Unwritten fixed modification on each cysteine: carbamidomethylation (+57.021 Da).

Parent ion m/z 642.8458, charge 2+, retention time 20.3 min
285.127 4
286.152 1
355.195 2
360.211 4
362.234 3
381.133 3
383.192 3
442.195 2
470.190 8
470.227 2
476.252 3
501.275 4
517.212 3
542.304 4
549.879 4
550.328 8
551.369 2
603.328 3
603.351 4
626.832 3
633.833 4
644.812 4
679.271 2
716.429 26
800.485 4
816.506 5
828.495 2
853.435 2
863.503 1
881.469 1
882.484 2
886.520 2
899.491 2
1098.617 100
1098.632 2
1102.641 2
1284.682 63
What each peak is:
381.133  b_4-18
383.192  int. PDAV
442.195  a_5
470.190  b_5
603.351  y_6
633.833  prec-18^2
716.429  y_7
886.520  y_9
1098.617  y_11
1284.682  prec
Peptide: GEPDAVLKDAAAK 0.90
PTMs: none
Elemental formula: C55H93N15O20
Error: +3.8 ppm
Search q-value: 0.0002
Source protein: Putative binding protein BruAb2_0484 (BruAb2_0484, Q578M8)
Position in protein: 392-404

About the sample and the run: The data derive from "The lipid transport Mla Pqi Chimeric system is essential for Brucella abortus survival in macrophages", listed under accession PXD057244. The sample originates from Brucella abortus. The protein sample was treated with trypsin for digestion. Instrument = timsTOF Pro.